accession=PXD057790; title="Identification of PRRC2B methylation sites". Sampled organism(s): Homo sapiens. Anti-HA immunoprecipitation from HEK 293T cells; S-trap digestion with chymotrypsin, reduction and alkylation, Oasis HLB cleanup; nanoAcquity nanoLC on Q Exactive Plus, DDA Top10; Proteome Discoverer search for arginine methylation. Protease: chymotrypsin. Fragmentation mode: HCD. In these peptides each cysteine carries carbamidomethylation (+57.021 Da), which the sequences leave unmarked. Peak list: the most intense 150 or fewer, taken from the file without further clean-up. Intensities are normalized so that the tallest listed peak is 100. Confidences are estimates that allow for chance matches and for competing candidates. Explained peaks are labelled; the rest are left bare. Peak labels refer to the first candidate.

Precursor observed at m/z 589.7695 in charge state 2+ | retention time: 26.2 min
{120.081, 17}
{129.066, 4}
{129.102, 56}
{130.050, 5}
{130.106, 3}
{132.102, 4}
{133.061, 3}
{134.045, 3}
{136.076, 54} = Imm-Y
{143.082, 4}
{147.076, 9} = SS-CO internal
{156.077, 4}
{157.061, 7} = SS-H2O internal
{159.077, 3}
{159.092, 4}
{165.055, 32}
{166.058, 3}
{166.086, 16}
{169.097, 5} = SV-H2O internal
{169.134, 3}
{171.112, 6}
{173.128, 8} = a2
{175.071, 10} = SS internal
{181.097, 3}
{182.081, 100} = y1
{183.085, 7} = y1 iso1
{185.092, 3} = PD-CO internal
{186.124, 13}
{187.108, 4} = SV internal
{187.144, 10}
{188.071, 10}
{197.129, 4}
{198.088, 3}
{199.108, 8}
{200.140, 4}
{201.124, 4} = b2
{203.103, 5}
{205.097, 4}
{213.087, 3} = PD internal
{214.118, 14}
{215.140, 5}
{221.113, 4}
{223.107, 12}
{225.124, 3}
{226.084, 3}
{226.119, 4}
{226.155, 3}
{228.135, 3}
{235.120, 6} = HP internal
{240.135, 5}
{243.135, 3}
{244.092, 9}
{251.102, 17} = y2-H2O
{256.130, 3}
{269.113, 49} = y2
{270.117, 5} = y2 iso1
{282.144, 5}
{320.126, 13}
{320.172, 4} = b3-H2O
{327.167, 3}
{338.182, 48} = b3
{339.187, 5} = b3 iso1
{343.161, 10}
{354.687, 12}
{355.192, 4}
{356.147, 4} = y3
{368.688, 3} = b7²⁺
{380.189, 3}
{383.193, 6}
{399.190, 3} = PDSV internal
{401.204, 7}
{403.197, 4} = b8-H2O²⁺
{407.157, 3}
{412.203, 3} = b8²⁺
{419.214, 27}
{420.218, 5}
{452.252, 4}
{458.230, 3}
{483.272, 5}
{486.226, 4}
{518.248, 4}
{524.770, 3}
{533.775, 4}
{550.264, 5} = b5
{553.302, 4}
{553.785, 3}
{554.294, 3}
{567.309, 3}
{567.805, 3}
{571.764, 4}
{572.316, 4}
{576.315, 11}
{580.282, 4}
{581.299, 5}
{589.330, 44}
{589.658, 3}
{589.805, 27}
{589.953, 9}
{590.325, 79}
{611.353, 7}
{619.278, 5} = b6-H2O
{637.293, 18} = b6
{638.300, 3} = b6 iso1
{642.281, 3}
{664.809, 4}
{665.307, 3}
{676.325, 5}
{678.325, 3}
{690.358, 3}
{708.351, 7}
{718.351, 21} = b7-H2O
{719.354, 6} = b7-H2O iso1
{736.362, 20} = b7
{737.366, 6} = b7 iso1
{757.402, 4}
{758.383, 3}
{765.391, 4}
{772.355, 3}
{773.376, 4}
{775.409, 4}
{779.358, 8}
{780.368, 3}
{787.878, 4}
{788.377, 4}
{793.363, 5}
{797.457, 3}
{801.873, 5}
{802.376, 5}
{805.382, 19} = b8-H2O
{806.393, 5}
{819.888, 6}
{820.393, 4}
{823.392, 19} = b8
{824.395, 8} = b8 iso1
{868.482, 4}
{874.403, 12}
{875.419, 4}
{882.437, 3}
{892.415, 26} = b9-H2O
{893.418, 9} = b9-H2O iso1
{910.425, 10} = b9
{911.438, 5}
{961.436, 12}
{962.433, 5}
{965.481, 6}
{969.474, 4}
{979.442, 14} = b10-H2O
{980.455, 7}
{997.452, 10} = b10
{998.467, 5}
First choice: TVHPDSVSSSY
Confidence: near certain, 99%
Elemental formula: C50H75N13O20
Error: -0.6 ppm
Backbone bonds with an ion: 8 of 10
Protein: Protein transport protein Sec16A (SEC16A, O15027)
Residues: 515-525
Organism: Homo sapiens
Specificity: one end was not made by the enzyme
Residues the ladder does not order: T1-V2, P4-D5